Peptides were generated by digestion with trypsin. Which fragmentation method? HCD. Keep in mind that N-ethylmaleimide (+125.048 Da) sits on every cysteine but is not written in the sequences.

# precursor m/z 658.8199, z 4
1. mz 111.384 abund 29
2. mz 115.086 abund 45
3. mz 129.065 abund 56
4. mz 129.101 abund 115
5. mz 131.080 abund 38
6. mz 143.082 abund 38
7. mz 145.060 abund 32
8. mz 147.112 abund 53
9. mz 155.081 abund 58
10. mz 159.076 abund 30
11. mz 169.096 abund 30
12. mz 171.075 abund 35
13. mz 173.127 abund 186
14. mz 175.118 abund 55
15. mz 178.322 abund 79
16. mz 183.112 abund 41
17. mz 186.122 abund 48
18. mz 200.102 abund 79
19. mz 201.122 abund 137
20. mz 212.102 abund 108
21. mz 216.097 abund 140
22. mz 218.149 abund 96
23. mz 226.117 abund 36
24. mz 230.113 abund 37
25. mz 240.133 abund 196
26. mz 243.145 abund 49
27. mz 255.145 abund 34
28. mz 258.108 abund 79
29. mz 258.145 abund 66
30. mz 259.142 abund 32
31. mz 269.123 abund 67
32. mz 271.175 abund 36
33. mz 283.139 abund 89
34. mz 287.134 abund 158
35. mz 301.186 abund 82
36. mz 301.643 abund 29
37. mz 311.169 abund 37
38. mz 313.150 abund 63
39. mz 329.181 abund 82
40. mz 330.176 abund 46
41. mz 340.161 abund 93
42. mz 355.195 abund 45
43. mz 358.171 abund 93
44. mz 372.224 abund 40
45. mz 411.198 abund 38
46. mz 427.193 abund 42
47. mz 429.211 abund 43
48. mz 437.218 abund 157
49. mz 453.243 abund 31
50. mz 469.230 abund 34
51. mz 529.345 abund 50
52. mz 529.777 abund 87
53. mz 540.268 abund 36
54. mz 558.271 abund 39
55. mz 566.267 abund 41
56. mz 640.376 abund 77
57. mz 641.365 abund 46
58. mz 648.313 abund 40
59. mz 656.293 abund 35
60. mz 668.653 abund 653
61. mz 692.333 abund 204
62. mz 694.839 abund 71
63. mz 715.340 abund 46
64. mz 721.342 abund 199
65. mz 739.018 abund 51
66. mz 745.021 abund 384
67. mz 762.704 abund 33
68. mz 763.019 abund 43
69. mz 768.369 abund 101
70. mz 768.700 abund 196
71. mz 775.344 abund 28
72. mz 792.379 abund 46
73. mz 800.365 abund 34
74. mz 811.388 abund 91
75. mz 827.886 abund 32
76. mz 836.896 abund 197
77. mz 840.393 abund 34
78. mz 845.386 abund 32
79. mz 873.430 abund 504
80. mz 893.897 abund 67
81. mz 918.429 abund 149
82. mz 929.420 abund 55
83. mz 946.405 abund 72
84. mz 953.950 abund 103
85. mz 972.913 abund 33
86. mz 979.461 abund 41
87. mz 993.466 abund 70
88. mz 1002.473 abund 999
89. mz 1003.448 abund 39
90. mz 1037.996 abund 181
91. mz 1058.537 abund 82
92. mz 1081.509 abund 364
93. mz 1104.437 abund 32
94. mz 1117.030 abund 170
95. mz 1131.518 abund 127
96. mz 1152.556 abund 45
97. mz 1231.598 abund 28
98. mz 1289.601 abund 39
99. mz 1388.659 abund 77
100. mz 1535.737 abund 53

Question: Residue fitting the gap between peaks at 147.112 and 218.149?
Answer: The separation is 71.037, consistent with alanine (A) at residue mass 71.037.

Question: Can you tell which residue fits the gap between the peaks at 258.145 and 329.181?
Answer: The peaks are 71.036 apart, matching alanine (A) with residue mass 71.037.

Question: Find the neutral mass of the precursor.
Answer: 2631.250 Da, found by subtracting 1.00728 from the m/z and multiplying the difference by 4.

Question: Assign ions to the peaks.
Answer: 115.086 AA-CO internal; 129.065 GA internal; 129.101 y1-H2O; 131.080 AS-CO internal; 143.082 AA internal; 145.060 SG internal; 147.112 y1; 159.076 AS internal; 169.096 AP internal; 173.127 a2; 183.112 b2-H2O; 186.122 GK internal; 200.102 GAA internal; 201.122 b2; 212.102 QT-H2O internal; 216.097 SQ internal; 218.149 y2; 226.117 PQ internal; 230.113 QT internal; 240.133 b3-H2O; 258.145 b3; 287.134 SGAA internal; 301.186 a4; 311.169 b4-H2O; 329.181 b4; 429.211 QDGK internal; 437.218 y8(2+); 453.243 b6-H2O; 529.777 y10(2+); 540.268 b7-H2O; 558.271 y15(3+); 648.313 y6; 668.653 y18(3+); 692.333 y19(3+); 694.839 y13(2+); 721.342 y20(3+); 745.021 y21(3+); 762.704 b23(3+); 768.369 y14(2+); 768.700 y22(3+); 792.379 y23(3+); 811.388 y24(3+); 827.886 y15-H2O(2+); 836.896 y15(2+); 840.393 y25(3+); 873.430 y8; 918.429 y16(2+); 953.950 y17(2+); 993.466 y18-H2O(2+); 1002.473 y18(2+); 1037.996 y19(2+); 1058.537 y10; 1081.509 y20(2+); 1117.030 y21(2+); 1152.556 y22(2+); 1388.659 y13; 1535.737 y14

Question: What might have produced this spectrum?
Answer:
1. LSGAAASAPAYHFSQDGKPQTAEEAK	near certain, 99%

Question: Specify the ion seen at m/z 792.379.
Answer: m/z 792.379, ion y23(3+), the last 23 residues (AAASAPAYHFSQDGKPQTAEEAK), charge 3+.

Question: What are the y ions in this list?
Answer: y1, y2, y6, y8, y10, y13, y14, y15, y16, y17, y18, y19, y20, y21, y22, y23, y24 and y25.

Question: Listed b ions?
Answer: b2, b3, b4 and b23.

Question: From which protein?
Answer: RHTO0S02e00848g1_1 (RHTO0S_02e00848g, A0A061AFN0, Rhodotorula toruloides), residues 622 to 647; number of other genes with the same peptide: 1.